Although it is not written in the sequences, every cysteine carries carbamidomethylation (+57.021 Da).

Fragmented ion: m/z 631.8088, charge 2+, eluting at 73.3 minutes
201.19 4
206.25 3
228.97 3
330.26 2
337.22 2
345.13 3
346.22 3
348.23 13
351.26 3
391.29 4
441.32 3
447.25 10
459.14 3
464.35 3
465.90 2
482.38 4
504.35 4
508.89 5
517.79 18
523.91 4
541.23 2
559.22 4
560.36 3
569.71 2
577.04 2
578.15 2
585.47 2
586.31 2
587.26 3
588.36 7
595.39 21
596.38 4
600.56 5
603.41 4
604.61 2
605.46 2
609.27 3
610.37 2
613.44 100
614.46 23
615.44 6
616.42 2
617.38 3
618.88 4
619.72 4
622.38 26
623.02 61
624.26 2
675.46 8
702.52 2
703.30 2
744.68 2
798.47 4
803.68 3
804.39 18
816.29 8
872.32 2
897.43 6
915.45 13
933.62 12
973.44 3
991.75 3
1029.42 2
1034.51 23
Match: DLTEEDIVNSK
Confidence: confident
Mods: none
Monoisotopic mass: 1261.6038 Da
Precursor mass error: -0.6 ppm
Matched intensity: 41%
Backbone bonds with an ion: 8 of 10
Order not shown by the fragments: D1-L2, S10-K11
Fragment ions: 623.02 precursor-18(2+), 1034.51 y9, 804.39 y7, 517.79 y9(2+), 915.45 b8, 348.23 y3, 933.62 y8, 447.25 y4, 816.29 b7, 675.46 y6, 588.36 b5, 897.43 b8-18, 201.19 a2, 459.14 b4, 441.32 b4-18, 1029.42 b9, 703.30 b6

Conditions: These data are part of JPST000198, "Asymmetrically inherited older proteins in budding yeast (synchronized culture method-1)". This sample is of Saccharomyces cerevisiae origin. Recorded for this sample: material: daughter cells; treatment: alpha-factor synchronization; time: one cell cycle after G1 release; fraction: fraction 1. The peptides result from digestion with trypsin. For these measurements the instrument was LTQ Orbitrap. Fragment m/z values are accurate only to about 0.5.